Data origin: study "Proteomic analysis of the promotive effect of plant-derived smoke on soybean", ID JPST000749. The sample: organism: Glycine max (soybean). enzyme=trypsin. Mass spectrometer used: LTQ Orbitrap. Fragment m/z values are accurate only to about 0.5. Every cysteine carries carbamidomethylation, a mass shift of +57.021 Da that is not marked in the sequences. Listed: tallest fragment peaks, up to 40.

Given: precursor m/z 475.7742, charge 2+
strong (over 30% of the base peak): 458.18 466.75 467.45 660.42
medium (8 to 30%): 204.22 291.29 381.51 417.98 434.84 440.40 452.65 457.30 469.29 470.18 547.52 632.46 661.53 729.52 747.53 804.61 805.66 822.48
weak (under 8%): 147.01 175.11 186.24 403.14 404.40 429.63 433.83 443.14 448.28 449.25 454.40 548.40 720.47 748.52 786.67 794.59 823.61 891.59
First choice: RAVGYLSGK (99%)
Modified residues: none | Calculated monoisotopic mass: 949.5345 Da | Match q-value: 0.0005
Peaks accounted for:
* 186.24 = y2-H2O
* 204.22 = y2
* 291.29 = y3
* 404.40 = y4
* 466.75 = precursor-H2O^2
* 547.52 = b5
* 548.40 = b5 13C
* 632.46 = a6
* 660.42 = b6
* 661.53 = b6 13C
* 729.52 = b7-H2O
* 747.53 = b7
* 748.52 = b7 13C
* 786.67 = b8-H2O
* 794.59 = y8
* 804.61 = b8
* 805.66 = b8 13C